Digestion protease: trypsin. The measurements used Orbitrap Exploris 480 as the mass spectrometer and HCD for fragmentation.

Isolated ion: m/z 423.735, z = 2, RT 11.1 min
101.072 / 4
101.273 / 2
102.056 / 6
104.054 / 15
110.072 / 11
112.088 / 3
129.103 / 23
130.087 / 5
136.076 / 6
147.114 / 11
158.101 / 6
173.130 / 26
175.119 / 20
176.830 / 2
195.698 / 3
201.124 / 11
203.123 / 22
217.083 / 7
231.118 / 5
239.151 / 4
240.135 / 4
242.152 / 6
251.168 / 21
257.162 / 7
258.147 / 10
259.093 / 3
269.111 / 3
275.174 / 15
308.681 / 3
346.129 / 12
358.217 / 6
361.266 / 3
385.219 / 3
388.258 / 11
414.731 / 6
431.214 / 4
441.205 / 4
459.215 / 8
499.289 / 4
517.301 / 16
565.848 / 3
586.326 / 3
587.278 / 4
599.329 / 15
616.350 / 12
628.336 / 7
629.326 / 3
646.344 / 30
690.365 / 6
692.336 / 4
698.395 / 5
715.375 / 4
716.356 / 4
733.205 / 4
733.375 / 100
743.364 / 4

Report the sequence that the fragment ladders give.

The precursor sits at m/z 423.735 with charge 2+, so the neutral mass is 845.455 Da.

y series, C-terminal residue first, counted from water plus a proton (19.018):
y1 147.114: +128.096 = K
y2 275.174: +128.060 = Q
y3 388.258: +113.084 = L/I
y4 517.301: +129.043 = E
y5 646.344: +129.043 = E
y6 733.375: +87.031 = S
Beyond the last y ion, up to the whole peptide (MH+): 113.09 = L/I

b series | from N-terminus | start H+ (1.007):
b2 201.124: +200.117 = a gap that could be L/I + S, or T + V
b4 459.215: +258.091 = a mass that would fit E + E
The whole peptide (MH+ - H2O) lies 369.24 above the last b ion, matching an unassigned stretch

Assigned peptide LSEELQK, theoretical mass 845.449 Da. The steps do not tell L from I, so the letters chosen there are not shown by the ladders.

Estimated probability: 0.99
Fragment annotation: y6 = 733.38, y5 = 646.34, a2 = 173.13, y1-H2O = 129.10, y4 = 517.30, y2 = 275.17, int. SEE = 346.13, y3 = 388.26, b2 = 201.12, y1 = 147.11, y2-NH3 = 258.15, b4 = 459.22, y5-H2O = 628.34, y2-H2O = 257.16, int. SE = 217.08, immonium E = 102.06, int. LQ = 242.15, precursor-H2O^2 = 414.73, y1-NH3 = 130.09, a4 = 431.21, y6-NH3 = 716.36, y4-H2O = 499.29, immonium Q = 101.07, b4-H2O = 441.21, int. EE = 259.09